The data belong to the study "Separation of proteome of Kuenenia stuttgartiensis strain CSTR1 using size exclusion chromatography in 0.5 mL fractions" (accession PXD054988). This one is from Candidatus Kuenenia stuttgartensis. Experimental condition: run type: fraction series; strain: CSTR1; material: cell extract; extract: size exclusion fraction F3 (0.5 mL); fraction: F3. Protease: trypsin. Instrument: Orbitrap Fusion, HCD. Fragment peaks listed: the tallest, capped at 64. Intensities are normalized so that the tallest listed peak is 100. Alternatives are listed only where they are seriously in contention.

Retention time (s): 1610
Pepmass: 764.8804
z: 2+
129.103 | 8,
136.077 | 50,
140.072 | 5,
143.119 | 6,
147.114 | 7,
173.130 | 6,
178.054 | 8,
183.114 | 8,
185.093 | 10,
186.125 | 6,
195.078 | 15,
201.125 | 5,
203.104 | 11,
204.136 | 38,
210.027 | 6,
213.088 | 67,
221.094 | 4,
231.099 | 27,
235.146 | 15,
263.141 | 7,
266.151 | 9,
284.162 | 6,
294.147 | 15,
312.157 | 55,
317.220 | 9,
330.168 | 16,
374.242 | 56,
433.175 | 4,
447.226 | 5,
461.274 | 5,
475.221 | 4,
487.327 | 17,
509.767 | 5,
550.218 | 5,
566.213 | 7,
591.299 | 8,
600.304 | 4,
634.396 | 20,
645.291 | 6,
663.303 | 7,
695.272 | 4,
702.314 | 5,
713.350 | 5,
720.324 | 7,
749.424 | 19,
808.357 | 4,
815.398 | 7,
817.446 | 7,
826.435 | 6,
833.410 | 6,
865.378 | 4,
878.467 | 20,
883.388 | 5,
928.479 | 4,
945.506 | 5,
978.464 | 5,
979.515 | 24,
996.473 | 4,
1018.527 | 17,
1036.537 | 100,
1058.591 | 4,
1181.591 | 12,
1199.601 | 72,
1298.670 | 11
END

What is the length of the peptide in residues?
14 residues.

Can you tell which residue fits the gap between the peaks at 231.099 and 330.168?
The gap amounts to 99.069; the matching residue is valine (V) at residue mass 99.068.

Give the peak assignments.
* 1036.54 = y10
* 1199.60 = y11
* 213.09 = b2-H2O
* 374.24 = y4
* 312.16 = b3-H2O
* 136.08 = immonium Y
* 204.14 = y2
* 231.10 = b2
* 979.52 = y9
* 634.40 = y6
* 878.47 = y8
* 749.42 = y7
* 487.33 = y5
* 1018.53 = y10-H2O
* 330.17 = b3
* 235.15 = int. VY-CO
* 1181.59 = y11-H2O
* 1298.67 = y12
* 203.10 = a2
* 317.22 = y3
* 183.11 = int. TV-H2O
* 129.10 = y1-H2O
* 591.30 = y11-H2O 2+
* 263.14 = int. VY
* 147.11 = y1
* 186.13 = y2-H2O
* 173.13 = int. TV-CO
* 201.13 = int. TV
* 509.77 = y10-H2O 2+
* 221.09 = int. YG
* 475.22 = b4-H2O
* 600.30 = y11 2+

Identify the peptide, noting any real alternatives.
{"ETVYGTEDFIGIGK": "99%"}

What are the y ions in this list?
y1, y2, y3, y4, y5, y6, y7, y8, y9, y10, y11 and y12.

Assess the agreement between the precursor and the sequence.
Theoretical m/z 764.8801; mass error +0.4 ppm.

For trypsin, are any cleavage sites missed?
The peptide contains none.